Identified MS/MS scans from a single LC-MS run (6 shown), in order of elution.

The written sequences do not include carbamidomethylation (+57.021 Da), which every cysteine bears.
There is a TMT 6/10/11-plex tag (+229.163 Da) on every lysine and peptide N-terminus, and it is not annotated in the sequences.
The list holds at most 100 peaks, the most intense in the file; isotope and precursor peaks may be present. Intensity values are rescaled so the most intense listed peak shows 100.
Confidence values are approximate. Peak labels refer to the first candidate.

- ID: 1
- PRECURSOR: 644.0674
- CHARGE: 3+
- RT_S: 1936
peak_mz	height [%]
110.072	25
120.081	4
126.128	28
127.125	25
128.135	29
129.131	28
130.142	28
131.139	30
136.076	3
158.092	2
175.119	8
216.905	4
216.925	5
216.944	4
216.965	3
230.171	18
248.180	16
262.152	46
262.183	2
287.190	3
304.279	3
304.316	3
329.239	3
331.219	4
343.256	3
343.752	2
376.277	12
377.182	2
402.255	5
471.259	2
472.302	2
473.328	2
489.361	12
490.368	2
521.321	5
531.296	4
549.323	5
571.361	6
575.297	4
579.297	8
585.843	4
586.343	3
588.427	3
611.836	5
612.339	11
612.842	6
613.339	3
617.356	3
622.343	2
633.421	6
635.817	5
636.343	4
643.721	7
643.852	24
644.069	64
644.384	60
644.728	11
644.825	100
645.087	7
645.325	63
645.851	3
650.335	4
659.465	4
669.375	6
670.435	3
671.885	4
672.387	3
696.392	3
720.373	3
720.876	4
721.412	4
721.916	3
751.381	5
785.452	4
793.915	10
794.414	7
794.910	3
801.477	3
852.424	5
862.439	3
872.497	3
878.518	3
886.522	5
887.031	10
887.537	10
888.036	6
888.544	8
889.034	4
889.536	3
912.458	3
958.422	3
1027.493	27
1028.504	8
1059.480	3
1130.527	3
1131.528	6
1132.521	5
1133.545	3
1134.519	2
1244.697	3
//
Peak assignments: precursor+++ (644.069), reporter ion (131.139), reporter ion (128.135), reporter ion (126.128), reporter ion (129.131), reporter ion (130.142), reporter ion (127.125), tag ion (230.171), y2 (489.361), y1 (376.277), b5++ (521.321), b6++ (585.843), b8++ (671.885), y4 (659.465), b9++ (721.412), y10++ (801.477), b8++ isotope (672.387), b6++ isotope (586.343), b1 (329.239), y9 (1244.697), b9++ isotope (721.916), y3 (588.427), y2 isotope (490.368), b2++ (343.752)
Candidates:
- VKPEEETAVLK | fairly high, 90%
Molecular formula: C79[13C]12H155N16[15N]3O25
Error: +2.5 ppm
Explained intensity: 32%
Stretches of unproven order: P3-E5
Likely interfering peptide: TAFFSEDSR (2+), giving y1 (175.119), y2 (262.152), b2 (402.255), b3 (549.323), b4 (696.392), y8 (958.422), b7 (1027.493)

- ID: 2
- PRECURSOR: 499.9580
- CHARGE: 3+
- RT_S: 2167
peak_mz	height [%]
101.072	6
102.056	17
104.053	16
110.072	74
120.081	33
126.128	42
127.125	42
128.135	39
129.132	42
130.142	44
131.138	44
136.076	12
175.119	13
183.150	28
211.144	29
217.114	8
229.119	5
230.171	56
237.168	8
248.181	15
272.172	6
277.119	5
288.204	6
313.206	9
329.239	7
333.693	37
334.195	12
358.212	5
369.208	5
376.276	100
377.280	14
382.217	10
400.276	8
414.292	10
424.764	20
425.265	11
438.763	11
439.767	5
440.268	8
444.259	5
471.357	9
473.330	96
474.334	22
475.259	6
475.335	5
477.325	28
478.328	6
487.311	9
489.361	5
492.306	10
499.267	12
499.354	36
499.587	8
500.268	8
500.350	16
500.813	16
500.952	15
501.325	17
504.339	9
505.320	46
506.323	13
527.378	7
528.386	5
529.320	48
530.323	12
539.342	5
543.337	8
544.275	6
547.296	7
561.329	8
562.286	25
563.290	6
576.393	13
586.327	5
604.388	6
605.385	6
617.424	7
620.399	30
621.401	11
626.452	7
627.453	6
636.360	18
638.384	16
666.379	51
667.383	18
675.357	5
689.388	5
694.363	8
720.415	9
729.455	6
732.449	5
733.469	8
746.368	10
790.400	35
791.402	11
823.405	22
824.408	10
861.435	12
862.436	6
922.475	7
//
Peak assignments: y1 (376.276), tag ion (230.171), reporter ion (131.138), reporter ion (130.142), reporter ion (126.128), reporter ion (127.125), reporter ion (129.132), reporter ion (128.135), imm. F (120.081), y2 (477.325), b5 (823.405), imm. E (102.056), y1 isotope (377.280), y3 (576.393), b5 isotope (824.408), b4 (694.363), b6 (922.475), b3 (547.296), y2 isotope (478.328)
Candidates:
- TESFEVVTK | high, 98%
Molecular formula: C62[13C]8H114N12[15N]2O21
Error: +2.0 ppm
Explained intensity: 33%
Stretches of unproven order: T1-S3
Likely interfering peptide: GMGSLDAMEK (3+), giving b3 (475.259), y2 (505.320), b4 (562.286), y3 (636.360), b6 (790.400), b7 (861.435)

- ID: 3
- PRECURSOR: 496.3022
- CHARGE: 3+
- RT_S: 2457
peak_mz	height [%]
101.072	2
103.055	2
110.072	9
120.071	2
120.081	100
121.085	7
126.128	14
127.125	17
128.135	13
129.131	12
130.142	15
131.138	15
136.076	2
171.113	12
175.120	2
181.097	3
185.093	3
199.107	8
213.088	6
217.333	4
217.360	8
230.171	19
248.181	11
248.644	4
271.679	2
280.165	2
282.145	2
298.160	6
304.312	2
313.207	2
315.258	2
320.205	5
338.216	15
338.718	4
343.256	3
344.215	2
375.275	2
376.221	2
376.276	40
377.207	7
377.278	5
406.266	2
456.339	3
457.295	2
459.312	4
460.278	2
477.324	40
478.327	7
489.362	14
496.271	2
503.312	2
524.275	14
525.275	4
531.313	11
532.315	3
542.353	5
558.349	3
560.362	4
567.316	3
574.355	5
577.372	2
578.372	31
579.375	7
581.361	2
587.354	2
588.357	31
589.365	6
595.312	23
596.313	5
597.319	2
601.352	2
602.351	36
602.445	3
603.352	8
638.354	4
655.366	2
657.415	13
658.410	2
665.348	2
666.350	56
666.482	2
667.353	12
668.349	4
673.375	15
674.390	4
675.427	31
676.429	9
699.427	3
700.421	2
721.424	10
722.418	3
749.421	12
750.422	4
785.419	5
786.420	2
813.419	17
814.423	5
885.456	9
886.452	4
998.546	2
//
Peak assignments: y1 (376.276), tag ion (230.171), reporter ion (127.125), reporter ion (130.142), reporter ion (131.138), b4 (673.375), reporter ion (126.128), y2 (489.362), reporter ion (128.135), reporter ion (129.131), b6 (885.456), y1 isotope (377.278), b6 isotope (886.452), y3 (602.445), b3 (558.349), b1 (344.215), b4-H2O (655.366), b7 (998.546), b2 (457.295)
Candidates:
- NLTDPDLIK | fairly high, 90%
Molecular formula: C61[13C]8H117N13[15N]2O20
Error: +2.6 ppm
Explained intensity: 22%
Stretches of unproven order: P5-D6
Likely interfering peptide: M[+15.9949]FAAFPTTK (3+), giving y2 (477.324), b2 (524.275), y3 (578.372), b3 (595.312), b4 (666.350), y4 (675.427), b5 (813.419)

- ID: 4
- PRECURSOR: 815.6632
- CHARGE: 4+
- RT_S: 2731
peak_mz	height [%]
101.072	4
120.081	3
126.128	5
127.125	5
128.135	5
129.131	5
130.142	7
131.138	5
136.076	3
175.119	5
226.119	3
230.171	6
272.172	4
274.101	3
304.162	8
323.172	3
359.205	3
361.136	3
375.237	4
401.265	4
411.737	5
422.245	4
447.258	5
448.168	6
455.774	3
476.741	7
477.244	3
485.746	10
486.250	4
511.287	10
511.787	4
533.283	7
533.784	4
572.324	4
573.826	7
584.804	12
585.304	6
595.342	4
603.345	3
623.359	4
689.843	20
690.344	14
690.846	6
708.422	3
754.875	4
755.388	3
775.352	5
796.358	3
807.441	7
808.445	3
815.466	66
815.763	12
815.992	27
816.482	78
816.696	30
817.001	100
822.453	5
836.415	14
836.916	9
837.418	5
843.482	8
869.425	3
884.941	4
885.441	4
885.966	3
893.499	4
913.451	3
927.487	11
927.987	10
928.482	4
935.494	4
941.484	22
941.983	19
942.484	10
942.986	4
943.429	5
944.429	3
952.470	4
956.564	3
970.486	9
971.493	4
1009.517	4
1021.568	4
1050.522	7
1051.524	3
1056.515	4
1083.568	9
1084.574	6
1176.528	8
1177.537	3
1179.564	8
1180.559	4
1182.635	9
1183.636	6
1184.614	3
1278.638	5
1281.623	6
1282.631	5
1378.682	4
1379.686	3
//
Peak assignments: b15++ (941.484), y11++ (689.843), b15++ isotope (941.983), y11++ isotope (690.344), b13++ (836.415), b15++ 2nd isotope (942.484), b13++ isotope (836.916), reporter ion (130.142), y11++ 2nd isotope (690.846), tag ion (230.171), y10 (1281.623), reporter ion (126.128), y7 (943.429), b13++ 2nd isotope (837.418), reporter ion (131.138), reporter ion (127.125), y1 (175.119), reporter ion (128.135), y10 isotope (1282.631), reporter ion (129.131), b3 (572.324), y11 (1378.682), b15++ 3rd isotope (942.986), y8 (1056.515), b12++ (754.875), b14++ (884.941), b14++ isotope (885.441), imm. Q (101.072), internal-PPQ (323.172), y11 isotope (1379.686), imm. Y (136.076), imm. F (120.081), b6 (913.451), y6 (796.358), y7 isotope (944.429)
Candidates:
- ENVPEDSRPPTGYPLPPQIFNESQYR | fairly high, 90%
Molecular formula: C143[13C]4H220N37[15N]O46
Error: +2.7 ppm
Explained intensity: 27%
Stretches of unproven order: E1-V3, P4-D6, S7-G12, P17-Q18, N21-Y25

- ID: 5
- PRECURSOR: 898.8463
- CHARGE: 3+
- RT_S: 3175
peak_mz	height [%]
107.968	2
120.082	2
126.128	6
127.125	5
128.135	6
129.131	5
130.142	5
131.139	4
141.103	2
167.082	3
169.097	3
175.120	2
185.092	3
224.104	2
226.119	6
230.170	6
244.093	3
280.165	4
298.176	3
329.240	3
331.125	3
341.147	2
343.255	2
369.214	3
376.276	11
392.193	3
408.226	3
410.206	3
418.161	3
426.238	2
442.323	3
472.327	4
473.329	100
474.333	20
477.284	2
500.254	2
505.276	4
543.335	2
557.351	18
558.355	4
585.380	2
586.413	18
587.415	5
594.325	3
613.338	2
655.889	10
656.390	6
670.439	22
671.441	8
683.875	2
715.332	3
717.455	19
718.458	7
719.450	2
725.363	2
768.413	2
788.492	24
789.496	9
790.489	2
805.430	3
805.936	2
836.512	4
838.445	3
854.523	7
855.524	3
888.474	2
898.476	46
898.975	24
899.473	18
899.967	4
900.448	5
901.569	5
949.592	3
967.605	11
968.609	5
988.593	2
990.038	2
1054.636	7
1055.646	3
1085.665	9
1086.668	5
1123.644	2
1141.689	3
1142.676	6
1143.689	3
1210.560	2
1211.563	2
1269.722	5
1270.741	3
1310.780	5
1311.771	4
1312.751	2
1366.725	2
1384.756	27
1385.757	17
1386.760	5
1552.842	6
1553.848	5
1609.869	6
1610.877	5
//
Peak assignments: y2 (473.329), b11 (1384.756), y5 (788.492), b4 (670.439), y2 isotope (474.333), y4 (717.455), y3 (586.413), b3 (557.351), b11 isotope (1385.757), b7 (967.605), y1 (376.276), y11++ (655.889), y8 (1085.665), y5 isotope (789.496), b4 isotope (671.441), b6 (854.523), y4 isotope (718.458), b8 (1054.636), reporter ion (128.135), tag ion (230.170), internal-PAG (226.119), y11++ isotope (656.390), reporter ion (126.128), y9 (1142.676), b13 (1552.842), b14 (1609.869), b11 2nd isotope (1386.760), b10 (1269.722), y11 (1310.780), reporter ion (130.142), b7 isotope (968.609), reporter ion (127.125), reporter ion (129.131), b13 isotope (1553.848), y3 isotope (587.415), b14 isotope (1610.877), y8 isotope (1086.668), y6 (901.569), reporter ion (131.139), b3 isotope (558.355), internal-LPS-H2O (280.165), b6-H2O (836.512), internal-PSLA (369.214), internal-PS (185.092), internal-PA (169.097), b8 isotope (1055.646), b2 (442.323), internal-LPS (298.176), internal-PS-H2O (167.082), b6 isotope (855.524), internal-SQD (331.125), b1 (329.240), b7-H2O (949.592), internal-QD (244.093), internal-SSQD (418.161), internal-PAGPS (410.206), internal-PA-CO (141.103), y8++ (543.335), internal-PSLAML (613.338), internal-PSLAM (500.254), internal-QDP (341.147)
Candidates:
- VLDLPSLSSQDPAGPSLAMLPK | high, 99%
Molecular formula: C115[13C]8H206N26[15N]2O36S
Error: +3.4 ppm
Explained intensity: 74%
Stretches of unproven order: P5-S6, S9-Q10, P12-A13, P15-S16

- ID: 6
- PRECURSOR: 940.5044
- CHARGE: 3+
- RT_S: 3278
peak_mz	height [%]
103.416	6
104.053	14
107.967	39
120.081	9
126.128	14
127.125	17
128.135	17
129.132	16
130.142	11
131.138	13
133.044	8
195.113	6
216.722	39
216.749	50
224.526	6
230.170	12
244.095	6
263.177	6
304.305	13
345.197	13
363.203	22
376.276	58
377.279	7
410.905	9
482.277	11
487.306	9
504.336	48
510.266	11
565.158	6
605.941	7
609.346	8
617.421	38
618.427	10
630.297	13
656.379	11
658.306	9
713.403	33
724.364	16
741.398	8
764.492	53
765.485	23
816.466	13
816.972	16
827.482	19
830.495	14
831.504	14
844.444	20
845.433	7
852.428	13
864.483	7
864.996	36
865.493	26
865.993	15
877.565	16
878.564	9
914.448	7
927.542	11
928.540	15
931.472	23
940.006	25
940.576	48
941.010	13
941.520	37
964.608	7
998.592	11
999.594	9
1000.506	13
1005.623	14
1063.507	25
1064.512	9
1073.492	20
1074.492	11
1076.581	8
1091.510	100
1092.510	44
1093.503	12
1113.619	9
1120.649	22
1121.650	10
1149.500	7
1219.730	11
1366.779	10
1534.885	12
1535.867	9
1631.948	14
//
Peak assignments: b8 (1091.510), y1 (376.276), y4 (764.492), y2 (504.336), b8 isotope (1092.510), y3 (617.421), y13++ (864.996), b5 (713.403), y13++ isotope (865.493), a8 (1063.507), b7 (931.472), y7 (1120.649), internal-PPPA (363.203), b8-H2O (1073.492), b6 (844.444), reporter ion (128.135), reporter ion (127.125), y12++ isotope (816.972), reporter ion (129.132), y5 (877.565), y13++ 2nd isotope (865.993), y12 (1631.948), imm. M (104.053), reporter ion (126.128), y6 (1005.623), reporter ion (131.138), y12++ (816.466), b1 (345.197), y11 (1534.885), tag ion (230.170), b4 (656.379), reporter ion (130.142), b8-H2O isotope (1074.492), y8 (1219.730), y9 (1366.779), y3 isotope (618.427), y7 isotope (1121.650), a8 isotope (1064.512), y2-NH3 (487.306), imm. F (120.081), y5 isotope (878.564), imm. C(cam) (133.044), y1 isotope (377.279), internal-PP (195.113), internal-DQ (244.095)
Candidates:
- DPTLGMSCPPPAFVDQLFLQK | high, 99%
Molecular formula: C123[13C]8H205N27[15N]2O35S2
Error: +3.9 ppm
Explained intensity: 61%
Stretches of unproven order: P2-L4, P11-A12

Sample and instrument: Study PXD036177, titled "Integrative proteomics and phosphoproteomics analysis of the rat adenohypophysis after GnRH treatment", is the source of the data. Species sampled: Rattus norvegicus. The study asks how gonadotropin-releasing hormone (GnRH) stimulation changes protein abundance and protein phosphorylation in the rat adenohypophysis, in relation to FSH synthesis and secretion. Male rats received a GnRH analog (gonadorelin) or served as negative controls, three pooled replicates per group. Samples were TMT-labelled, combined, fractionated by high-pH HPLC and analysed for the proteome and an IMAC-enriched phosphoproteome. Sample details: material: adenohypophysis; multiplexed conditions: negative control and GnRH (gonadorelin) treated. Proteins were cut into peptides with trypsin. The fragmentation method was HCD, and the measurements were made on Q Exactive HF.